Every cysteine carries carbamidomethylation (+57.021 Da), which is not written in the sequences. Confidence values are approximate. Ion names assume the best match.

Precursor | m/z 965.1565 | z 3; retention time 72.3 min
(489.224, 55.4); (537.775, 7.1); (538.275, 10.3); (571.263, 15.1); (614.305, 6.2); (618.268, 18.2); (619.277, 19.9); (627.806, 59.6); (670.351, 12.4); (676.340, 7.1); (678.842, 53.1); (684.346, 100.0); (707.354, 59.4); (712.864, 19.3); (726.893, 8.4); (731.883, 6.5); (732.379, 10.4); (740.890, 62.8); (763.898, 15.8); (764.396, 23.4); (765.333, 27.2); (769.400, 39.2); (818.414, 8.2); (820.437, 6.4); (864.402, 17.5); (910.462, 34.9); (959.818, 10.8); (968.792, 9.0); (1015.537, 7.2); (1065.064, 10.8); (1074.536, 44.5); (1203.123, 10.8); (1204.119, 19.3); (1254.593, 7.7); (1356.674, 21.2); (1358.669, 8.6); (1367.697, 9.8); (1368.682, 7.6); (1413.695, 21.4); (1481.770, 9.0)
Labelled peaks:
* 489.224 = y4
* 618.268 = y5 +E
* 765.333 = y6 +F
* 864.402 = y7 +V
* 1074.536 = y9 +PI
* 537.775 = y9(2+)
* 1356.674 = y12 +PNA
* 678.842 = y12(2+)
* 1413.695 = y13 +G
* 707.354 = y13(2+)
* 763.898 = y14(2+) +I
* 820.437 = y15(2+) +L
* 571.263 = b13(2+)
* 1254.593 = b14 +L
* 627.806 = b14(2+)
* 1367.697 = b15 +L
* 684.346 = b15(2+)
* 740.890 = b16(2+) +I
* 769.400 = b17(2+) +G
* 1015.537 = b22(2+)
* 1065.064 = b23(2+) +V
* 1203.123 = b25(2+) +FE
* 731.883 = b16-H2O(2+)
* 732.379 = b16-NH3(2+)
* 764.396 = y14(2+) iso1
Best candidate: GNARPTGGAGACALLIGPNAPIVFEPGCR
Reliability: fairly confident, 90%
Modifications: only the fixed ones; Calculated monoisotopic mass: 2892.4487 Da; Error: -0.4 ppm; Explained intensity: 79%; Bonds covered: 10 of 28; Measured neutral mass: 2892.448 Da; Order not shown by the fragments: G1-A13, P18-A20, P21-I22, P26-R29

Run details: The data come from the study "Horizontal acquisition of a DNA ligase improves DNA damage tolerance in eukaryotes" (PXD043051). Sample source (organism): Adineta vaga. The sample: material: whole animal soluble protein extract. Protease: trypsin. Data acquired on timsTOF Pro.